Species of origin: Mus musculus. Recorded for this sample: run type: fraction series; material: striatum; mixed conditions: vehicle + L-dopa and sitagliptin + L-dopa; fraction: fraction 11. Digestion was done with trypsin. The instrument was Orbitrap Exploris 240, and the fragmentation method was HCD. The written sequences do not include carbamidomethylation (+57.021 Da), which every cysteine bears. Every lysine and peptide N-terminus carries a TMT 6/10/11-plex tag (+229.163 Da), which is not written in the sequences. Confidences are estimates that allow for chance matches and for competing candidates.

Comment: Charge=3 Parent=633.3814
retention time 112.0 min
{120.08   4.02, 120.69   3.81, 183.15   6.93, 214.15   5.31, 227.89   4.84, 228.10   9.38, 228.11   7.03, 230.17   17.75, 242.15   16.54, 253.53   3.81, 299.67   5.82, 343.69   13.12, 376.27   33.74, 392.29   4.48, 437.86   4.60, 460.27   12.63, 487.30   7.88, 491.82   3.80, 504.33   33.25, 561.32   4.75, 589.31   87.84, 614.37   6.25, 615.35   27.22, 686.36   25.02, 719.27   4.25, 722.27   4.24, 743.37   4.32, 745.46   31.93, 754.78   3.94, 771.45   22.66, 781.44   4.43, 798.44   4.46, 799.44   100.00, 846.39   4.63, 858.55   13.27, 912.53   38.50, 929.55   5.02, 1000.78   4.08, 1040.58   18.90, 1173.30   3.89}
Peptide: VMEPILQILQQK
Estimated confidence: secure
Could also be: none
Modifications: only the fixed ones
Monoisotopic mass: 1897.1476 Da
Precursor error: -13.3 ppm
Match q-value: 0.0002
Protein match: Phosphatidylinositol 4-kinase alpha (Pi4ka, E9Q3L2)
Species: Mus musculus
Order not shown by the fragments: V1-M2, L9-Q10
Identified fragments: 799.44 is b5; 589.31 is b3; 912.53 is b6; 376.27 is y1; 504.33 is y2; 745.46 is y4; 615.35 is y3-17; 686.36 is b4; 771.45 is a5; 1040.58 is b7; 230.17 is cleaved tag; 242.15 is int(LQ); 858.55 is y5; 460.27 is b2; 487.30 is y2-17; 614.37 is y3-18; 214.15 is int(LQ-28); 561.32 is a3; 781.44 is b5-18